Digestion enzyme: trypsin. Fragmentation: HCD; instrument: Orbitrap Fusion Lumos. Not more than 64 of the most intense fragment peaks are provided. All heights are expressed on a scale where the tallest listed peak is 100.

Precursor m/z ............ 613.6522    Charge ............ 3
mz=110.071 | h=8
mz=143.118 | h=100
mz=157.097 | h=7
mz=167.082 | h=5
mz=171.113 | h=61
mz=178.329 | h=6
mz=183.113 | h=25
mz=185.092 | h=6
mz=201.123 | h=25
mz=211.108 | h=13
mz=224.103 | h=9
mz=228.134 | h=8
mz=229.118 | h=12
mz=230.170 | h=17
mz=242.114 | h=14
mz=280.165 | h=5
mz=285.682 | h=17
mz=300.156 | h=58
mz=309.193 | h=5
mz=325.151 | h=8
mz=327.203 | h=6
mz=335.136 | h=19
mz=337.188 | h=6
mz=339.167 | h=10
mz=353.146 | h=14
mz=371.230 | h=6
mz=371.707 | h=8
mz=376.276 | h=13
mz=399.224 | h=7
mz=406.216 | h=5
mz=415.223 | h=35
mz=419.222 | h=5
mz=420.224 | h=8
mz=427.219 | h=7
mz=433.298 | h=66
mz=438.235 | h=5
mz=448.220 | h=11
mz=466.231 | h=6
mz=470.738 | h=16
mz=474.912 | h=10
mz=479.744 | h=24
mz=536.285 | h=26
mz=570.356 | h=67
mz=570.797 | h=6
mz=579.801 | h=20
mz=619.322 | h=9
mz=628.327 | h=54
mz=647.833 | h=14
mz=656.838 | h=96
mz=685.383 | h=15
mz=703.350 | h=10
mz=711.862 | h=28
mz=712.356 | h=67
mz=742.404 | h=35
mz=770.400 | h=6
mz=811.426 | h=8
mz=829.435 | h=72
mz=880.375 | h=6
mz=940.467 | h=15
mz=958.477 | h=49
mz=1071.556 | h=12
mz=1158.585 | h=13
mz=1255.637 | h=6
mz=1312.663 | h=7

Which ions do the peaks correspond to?
y1 +K[TMT6plex]	376.276
y2 +G	433.298
y3 +H	570.356
y3(2+)	285.682
y4 +D	685.383
y5 +G	742.404
y5(2+)	371.707
y6 +S	829.435
y6(2+)	415.223
y7 +E	958.477
y7(2+)	479.744
y8 +L	1071.556
y8(2+)	536.285
y9 +S	1158.585
y9(2+)	579.801
y10 +P	1255.637
y10(2+)	628.327
y11 +G	1312.663
y11(2+)	656.838
y13(2+) +VQ	770.400
b2 +AV	171.113
b3 +E	300.156
b4 +V	399.224
y6-H2O	811.426
y6-H2O(2+)	406.216
y7-H2O	940.467
y7-H2O(2+)	470.738
y9-H2O(2+)	570.797
y10-H2O(2+)	619.322
y11-H2O(2+)	647.833
y12-H2O(2+)	711.862
y12-NH3(2+)	712.356
a2	143.118
a4	371.230
internal PS-CO	157.097
internal PS-H2O	167.082
internal SL-H2O	183.113
internal PS	185.092
internal SL	201.123
internal VE-H2O	211.108
internal GPS-H2O	224.103
internal VQ	228.134
internal VE	229.118
internal GPS	242.114
internal PSLE	427.219
immonium H	110.071
intact tag	230.170

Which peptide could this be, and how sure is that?
1. AVEVQGPSLESGDHGK[TMT6plex] - 99%

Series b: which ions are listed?
b2, b3 and b4.

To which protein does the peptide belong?
Neuroblast differentiation-associated protein AHNAK (AHNAK, Q09666), residues 288 to 303.

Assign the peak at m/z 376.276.
The peak at m/z 376.276 comes from y1, that is, the last residue (K), charge 1+.